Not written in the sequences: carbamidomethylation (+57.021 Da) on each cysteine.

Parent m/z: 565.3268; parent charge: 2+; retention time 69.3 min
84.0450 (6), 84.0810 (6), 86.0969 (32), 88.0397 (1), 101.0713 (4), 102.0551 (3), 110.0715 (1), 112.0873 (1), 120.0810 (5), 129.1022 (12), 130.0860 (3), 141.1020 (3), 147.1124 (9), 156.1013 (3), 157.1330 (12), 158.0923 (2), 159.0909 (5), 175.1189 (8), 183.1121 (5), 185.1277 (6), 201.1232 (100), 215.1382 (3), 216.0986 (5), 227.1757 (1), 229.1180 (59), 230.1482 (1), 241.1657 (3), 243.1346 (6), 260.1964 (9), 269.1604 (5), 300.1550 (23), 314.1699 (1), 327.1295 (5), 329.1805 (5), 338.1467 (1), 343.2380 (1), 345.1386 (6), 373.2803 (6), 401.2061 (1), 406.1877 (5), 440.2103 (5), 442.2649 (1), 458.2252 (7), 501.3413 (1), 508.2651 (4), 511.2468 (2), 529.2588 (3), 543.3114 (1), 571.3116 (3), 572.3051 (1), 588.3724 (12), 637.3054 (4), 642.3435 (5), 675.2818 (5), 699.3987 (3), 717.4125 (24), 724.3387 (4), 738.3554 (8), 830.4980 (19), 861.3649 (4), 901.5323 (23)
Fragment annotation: 147.1124 = y1 | 260.1964 = y2 | 373.2803 = y3 | 501.3413 = y4 | 588.3724 = y5 | 717.4125 = y6 | 830.4980 = y7 | 901.5323 = y8 | 229.1180 = b2 | 300.1550 = b3 | 129.1022 = y1-H2O | 130.0860 = y1-NH3 | 699.3987 = y6-H2O | 442.2649 = y8-H2O^2 | 88.0397 = a1 | 201.1232 = a2 | 157.1330 = int. LA-CO | 185.1277 = int. LA | 215.1382 = int. LE-CO | 216.0986 = int. SQ | 227.1757 = int. IL | 243.1346 = int. LE | 314.1699 = int. ALE | 327.1295 = int. ESQ-H2O | 329.1805 = int. SQI | 345.1386 = int. ESQ | 458.2252 = int. LESQ | 84.0450 = imm. E-H2O | 84.0810 = imm. K-NH3 | 86.0969 = imm. L/I | 101.0713 = imm. Q | 102.0551 = imm. E
ID: DLALESQILK
Est. probability: 99%
Next best: n/a
PTMs: none
Calculated monoisotopic mass: 1128.6390 Da
Error: +0.0 ppm
Explained intensity: 80%
Backbone bonds with an ion: 8 of 9
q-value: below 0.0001
Neutral mass: 1128.639 Da
Order not fixed by the main ion series: D1-L2

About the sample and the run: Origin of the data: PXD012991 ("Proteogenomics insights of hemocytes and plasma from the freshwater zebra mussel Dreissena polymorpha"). Biological source: Dreissena polymorpha. Peptides were produced with trypsin as the protease. Instrument of acquisition: Q Exactive.